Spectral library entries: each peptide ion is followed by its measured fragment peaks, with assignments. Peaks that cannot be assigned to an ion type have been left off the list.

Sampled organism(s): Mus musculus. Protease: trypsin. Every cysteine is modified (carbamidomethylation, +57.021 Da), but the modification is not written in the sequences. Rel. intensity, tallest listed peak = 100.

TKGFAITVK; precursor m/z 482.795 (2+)
[120.081, 50.05] = immonium F
[129.102, 100.00] = y(1)-H2O
[130.086, 11.24] = y(1)-NH3
[147.113, 20.06] = y(1)
[212.139, 4.12] = b(2)-H2O
[230.149, 10.74] = b(2)
[246.180, 4.21] = y(2)
[276.134, 6.06] = int GFA
[347.228, 8.96] = y(3)
[423.755, 2.38] = y(8)-NH3²⁺
[432.273, 7.51] = y(8)²⁺
[460.311, 3.07] = y(4)
[531.349, 3.23] = y(5)
[678.420, 2.89] = y(6)
[717.435, 2.26] = y(7)-H2O
[735.440, 47.07] = y(7)
Confidence: 0.99

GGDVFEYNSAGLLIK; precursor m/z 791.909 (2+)
[120.081, 68.26] = immonium F
[129.102, 88.06] = y(1)-H2O
[130.086, 20.98] = y(1)-NH3
[136.076, 39.74] = immonium Y
[147.113, 44.03] = y(1)
[230.077, 100.00] = b(3)
[301.151, 64.69] = a(4)
[329.144, 29.32] = b(4)
[373.279, 22.81] = y(3)
[543.387, 26.90] = y(5)
[815.501, 48.10] = y(8)
[978.562, 91.14] = y(9)
[1107.602, 69.36] = y(10)
[1254.670, 72.22] = y(11)
Confidence: 0.99

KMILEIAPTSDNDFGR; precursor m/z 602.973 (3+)
[102.055, 14.45] = immonium E
[120.081, 100.00] = immonium F
[171.113, 27.10] = int PT-CO
[175.119, 43.33] = y(1)
[199.107, 16.08] = int PT
[232.141, 14.06] = y(2)
[356.216, 19.87] = int ILE
[373.226, 10.60] = b(3)
[379.208, 40.31] = y(3)
[486.311, 12.52] = b(4)
[494.234, 18.27] = y(4)
[504.722, 43.90] = y(9)²⁺
[540.242, 10.66] = y(10)²⁺
[608.279, 39.65] = y(5)
[615.358, 55.57] = b(5)
[723.301, 23.65] = y(6)
[728.445, 43.43] = b(6)
[799.476, 36.60] = b(7)
[810.337, 55.71] = y(7)
[911.386, 44.73] = y(8)
[990.424, 27.47] = y(9)-H2O
[1008.432, 59.62] = y(9)
Confidence: 0.99

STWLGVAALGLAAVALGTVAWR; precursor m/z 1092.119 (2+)
[159.091, 27.86] = immonium W
[171.112, 7.72] = int LG
[175.119, 24.94] = y(1)
[242.151, 7.00] = int VAA
[357.155, 22.00] = b(3)-H2O
[361.192, 6.79] = y(2)
[375.168, 17.65] = b(3)
[432.236, 8.76] = y(3)
[527.261, 10.77] = b(5)-H2O
[545.275, 10.53] = b(5)
[632.349, 9.09] = y(5)
[644.336, 6.88] = b(6)
[689.372, 23.40] = y(6)
[697.362, 10.50] = b(7)-H2O
[715.378, 6.77] = b(7)
[802.451, 15.15] = y(7)
[873.501, 29.20] = y(8)
[972.564, 20.07] = y(9)
[1043.602, 43.09] = y(10)
[1114.633, 40.84] = y(11)
[1227.707, 12.37] = y(12)
[1228.716, 16.27] = y(12) 13C
[1284.745, 100.00] = y(13)
[1397.823, 36.30] = y(14)
[1468.875, 30.00] = y(15)
[1539.896, 37.21] = y(16)
[1638.981, 8.17] = y(17)
[1695.994, 15.77] = y(18)
[1696.985, 19.10] = y(18) 13C
Confidence: 0.99

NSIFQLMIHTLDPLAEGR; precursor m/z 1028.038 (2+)
[101.071, 3.30] = immonium Q
[120.081, 9.91] = immonium F
[175.119, 7.45] = y(1)
[202.082, 10.05] = b(2)
[232.140, 12.42] = y(2)
[261.159, 2.90] = int IF
[276.135, 8.17] = int FQ
[287.171, 3.35] = a(3)
[297.155, 9.31] = b(3)-H2O
[315.166, 21.81] = b(3)
[361.182, 4.03] = y(3)
[371.191, 2.91] = int LAEG
[389.217, 7.03] = int IFQ
[462.235, 4.51] = b(4)
[520.261, 3.89] = int FQLM
[572.286, 3.13] = b(5)-H2O
[590.293, 5.01] = b(5)
[642.356, 100.00] = y(6)
[685.365, 4.06] = b(6)-H2O
[686.354, 4.82] = b(6)-NH3
[703.375, 9.24] = b(6)
[733.396, 3.45] = y(13)²⁺
[757.382, 8.19] = y(7)
[817.391, 4.64] = b(7)-NH3
[834.421, 4.36] = b(7)
[870.465, 7.62] = y(8)
[971.513, 19.73] = y(9)
[1019.526, 6.64] = prec-NH3²⁺
[1084.559, 5.54] = b(9)
[1090.554, 4.66] = y(10)-H2O
[1108.573, 41.38] = y(10)
[1185.608, 2.96] = b(10)
[1221.656, 20.41] = y(11)
[1352.696, 28.76] = y(12)
[1413.717, 11.43] = b(12)
[1465.781, 11.26] = y(13)
[1593.843, 4.81] = y(14)
[1740.918, 6.05] = y(15)
Confidence: 0.99